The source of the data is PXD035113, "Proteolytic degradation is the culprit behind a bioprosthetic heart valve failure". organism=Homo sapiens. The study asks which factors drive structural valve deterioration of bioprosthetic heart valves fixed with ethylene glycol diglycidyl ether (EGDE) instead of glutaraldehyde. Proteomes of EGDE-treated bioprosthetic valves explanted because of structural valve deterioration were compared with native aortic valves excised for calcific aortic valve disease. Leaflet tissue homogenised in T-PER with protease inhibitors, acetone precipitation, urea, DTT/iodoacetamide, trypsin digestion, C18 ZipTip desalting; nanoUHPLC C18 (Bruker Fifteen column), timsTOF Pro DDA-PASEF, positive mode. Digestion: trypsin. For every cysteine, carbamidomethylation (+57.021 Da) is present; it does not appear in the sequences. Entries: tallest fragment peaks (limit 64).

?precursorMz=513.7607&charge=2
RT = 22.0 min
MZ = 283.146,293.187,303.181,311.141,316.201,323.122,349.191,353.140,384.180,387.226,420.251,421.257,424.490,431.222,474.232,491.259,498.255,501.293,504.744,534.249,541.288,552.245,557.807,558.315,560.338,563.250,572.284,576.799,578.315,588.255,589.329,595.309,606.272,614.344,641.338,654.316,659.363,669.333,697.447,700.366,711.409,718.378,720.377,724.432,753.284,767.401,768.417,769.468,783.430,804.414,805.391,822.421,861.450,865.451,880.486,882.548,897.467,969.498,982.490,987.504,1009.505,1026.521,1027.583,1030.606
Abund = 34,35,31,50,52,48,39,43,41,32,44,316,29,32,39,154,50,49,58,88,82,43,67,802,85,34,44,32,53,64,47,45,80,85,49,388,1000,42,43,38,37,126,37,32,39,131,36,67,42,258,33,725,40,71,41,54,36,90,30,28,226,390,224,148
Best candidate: GFYTHVFR
Conf.: 0.99
Mods: none
Calculated mass: 1025.5083 Da
Backbone bonds with an ion: 5 of 7
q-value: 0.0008
Measured neutral mass: 1025.507 Da
Specificity: one end was not made by the enzyme
Residues the ladder does not order: V6-R8
Fragment assignments:
| m/z | ion |
|---|---|
| 283.146 | internal FY-CO |
| 311.141 | internal FY |
| 421.257 | y3 |
| 541.288 | y4-NH3 |
| 558.315 | y4 |
| 588.255 | b5-H2O |
| 606.272 | b5 |
| 659.363 | y5 |
| 804.414 | y6-H2O |
| 805.391 | y6-NH3 |
| 822.421 | y6 |
| 969.498 | y7 |
| 1026.521 | p |